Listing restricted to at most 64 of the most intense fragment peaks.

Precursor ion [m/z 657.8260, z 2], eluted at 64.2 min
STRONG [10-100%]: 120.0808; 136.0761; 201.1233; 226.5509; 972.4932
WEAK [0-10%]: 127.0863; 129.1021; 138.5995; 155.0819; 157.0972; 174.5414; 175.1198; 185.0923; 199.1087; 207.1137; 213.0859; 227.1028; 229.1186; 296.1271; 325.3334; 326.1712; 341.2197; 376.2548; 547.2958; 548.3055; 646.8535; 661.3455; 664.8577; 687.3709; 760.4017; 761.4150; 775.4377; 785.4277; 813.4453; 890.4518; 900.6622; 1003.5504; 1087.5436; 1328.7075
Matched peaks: y1 175.1198 | y4 547.2958 | y5 661.3455 | y6 760.4017 | y8 972.4932 | b2 229.1186 | a2 201.1233 | F immonium 120.0808
Candidate peptides:
#1 DLNPDVNPFQR	99%
Chemical formula: C57H87N17O19
Calculated monoisotopic mass: 1313.6364 Da
Bonds covered: 6 of 10
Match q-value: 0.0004
Stretches of unproven order: D1-L2, P4-D5, P8-Q10

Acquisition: The sample material stems from Fomitopsis pinicola. Digestion of the proteins employed trypsin. What were the spectra measured on? Orbitrap Exploris 480.